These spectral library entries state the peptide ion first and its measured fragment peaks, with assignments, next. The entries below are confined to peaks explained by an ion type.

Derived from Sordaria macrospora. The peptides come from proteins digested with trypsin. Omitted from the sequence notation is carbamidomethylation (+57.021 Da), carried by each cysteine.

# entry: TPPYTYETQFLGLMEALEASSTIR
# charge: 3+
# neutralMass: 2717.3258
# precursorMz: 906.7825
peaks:
199.108 : 3 = b2+
201.088 : 1 = int EA
212.102 : 1 = int TQ-H2O
217.136 : 1 = int LM-CO
230.114 : 2 = int TQ
233.095 : 2 = int ME-CO
233.164 : 2 = int FL-CO
243.134 : 5 = int LE
245.131 : 2 = int LM
261.091 : 23 = int ME
261.159 : 1 = int FL
271.175 : 1 = y2-NH3+
288.203 : 8 = y2+
296.159 : 2 = b3+
302.153 : 2 = int GLM
314.171 : 4 = int EAL
318.181 : 5 = int FLG
332.127 : 16 = int MEA
358.175 : 2 = int PPY
374.174 : 2 = int LME
389.252 : 12 = y3+
431.195 : 4 = int GLME
445.211 : 1 = int LMEA
459.221 : 9 = b4+
476.282 : 41 = y4+
545.300 : 2 = y5-H2O+
560.273 : 3 = b5+
563.314 : 52 = y5+
616.339 : 2 = y6-H2O+
622.285 : 1 = int PPYTY
634.351 : 74 = y6+
705.323 : 2 = b6-H2O+
723.333 : 8 = b6+
745.382 : 7 = y7-H2O+
763.394 : 100 = y7+
834.363 : 4 = b7-H2O+
852.376 : 22 = b7+
858.465 : 3 = y8-H2O+
876.476 : 76 = y8+
935.412 : 3 = b8-H2O+
947.515 : 62 = y9+
953.424 : 8 = b8+
1058.539 : 11 = y10-H2O+
1063.474 : 13 = b9-H2O+
1064.463 : 6 = b9-NH3+
1076.558 : 70 = y10+
1081.487 : 29 = b9+
1189.577 : 2 = y11-H2O+
1200.552 : 2 = a10+
1207.594 : 49 = y11+
1228.554 : 40 = b10+
1323.621 : 5 = b11-H2O+
1324.615 : 6 = b11-NH3+
1341.645 : 27 = b11+
1377.704 : 40 = y13+
1380.648 : 14 = b12-H2O+
1381.640 : 15 = b12-NH3+
1398.651 : 72 = b12+
1511.738 : 42 = b13+
Probability: 99%

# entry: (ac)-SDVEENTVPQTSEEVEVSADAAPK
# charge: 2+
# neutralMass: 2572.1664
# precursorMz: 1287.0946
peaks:
216.098 : 1 = int NT
226.118 : 1 = int PQ
226.156 : 1 = y2-H2O+
227.066 : 1 = b2-H2O+
229.118 : 2 = int VE
244.166 : 7 = y2+
259.092 : 5 = int EE
315.202 : 2 = y3+
316.150 : 6 = a3+
344.145 : 21 = b3+
355.124 : 1 = int EEN-H2O
373.133 : 2 = int EEN
386.239 : 2 = y4+
455.174 : 2 = b4-H2O+
473.187 : 22 = b4+
501.268 : 1 = y5+
543.239 : 2 = int PQTSE
602.229 : 11 = b5+
659.337 : 7 = y7+
672.279 : 2 = int PQTSEE
758.398 : 4 = y8+
799.310 : 70 = b7-H2O+
817.322 : 15 = b7+
887.448 : 4 = y9+
898.377 : 8 = b8-H2O+
986.503 : 2 = y10+
1115.547 : 2 = y11+
1331.622 : 2 = y13+
1432.675 : 5 = y14+
1639.756 : 2 = y16-H2O+
1640.786 : 6 = y16-NH3+
1657.788 : 100 = y16+
1756.848 : 1 = y17+
1857.874 : 2 = y18+
Probability: 99%

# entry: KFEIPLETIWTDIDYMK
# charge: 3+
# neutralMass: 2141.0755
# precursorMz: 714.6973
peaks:
147.113 : 20 = y1+
159.092 : 66 = immonium W
183.149 : 41 = int IP-CO
211.144 : 21 = int IP
215.138 : 13 = int TI
249.123 : 87 = int FE-CO
277.117 : 100 = int FE
340.186 : 39 = int EIP
441.222 : 27 = y3+
518.295 : 20 = b4+
536.307 : 18 = b9++
556.236 : 13 = y4+
839.466 : 12 = b7-H2O+
857.464 : 16 = b7+
885.391 : 63 = y7+
941.507 : 21 = b8-NH3+
958.514 : 23 = b8+
1071.473 : 64 = y8+
Probability: 99%

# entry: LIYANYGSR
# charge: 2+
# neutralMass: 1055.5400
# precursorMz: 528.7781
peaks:
86.097 : 84 = immonium L/I
136.076 : 22 = immonium Y
175.119 : 6 = y1+
199.180 : 80 = a2+
207.112 : 9 = int YA-CO
227.175 : 24 = b2+
235.107 : 5 = int YA
319.172 : 6 = y3+
349.149 : 4 = int YAN
390.238 : 2 = b3+
465.211 : 1 = y4-NH3+
482.236 : 7 = y4+
579.253 : 4 = y5-NH3+
596.279 : 22 = y5+
650.289 : 2 = y6-NH3+
667.316 : 31 = y6+
812.368 : 1 = y7-H2O+
813.349 : 4 = y7-NH3+
830.380 : 100 = y7+
943.470 : 7 = y8+
Probability: 99%

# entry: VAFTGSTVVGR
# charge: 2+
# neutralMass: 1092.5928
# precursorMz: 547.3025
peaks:
120.081 : 84 = immonium F
143.118 : 35 = a2+
171.112 : 46 = b2+
173.128 : 1 = int TV-CO
175.118 : 4 = y1+
191.117 : 9 = int AF-CO
201.124 : 2 = int TV
215.114 : 1 = y2-NH3+
219.113 : 6 = int AF
221.127 : 24 = int FT-CO
231.111 : 5 = int FT-H2O
232.140 : 9 = y2+
249.123 : 19 = int FT
302.151 : 1 = int AFT-H2O
314.183 : 2 = y3-NH3+
318.180 : 9 = b3+
320.158 : 2 = int AFT
331.207 : 10 = y3+
379.709 : 1 = y8-H2O++
419.226 : 3 = b4+
430.277 : 10 = y4+
453.243 : 7 = y9-H2O++
531.323 : 14 = y5+
618.355 : 20 = y6+
675.377 : 100 = y7+
776.427 : 84 = y8+
905.477 : 8 = y9-H2O+
923.489 : 53 = y9+
994.532 : 16 = y10+
Probability: 99%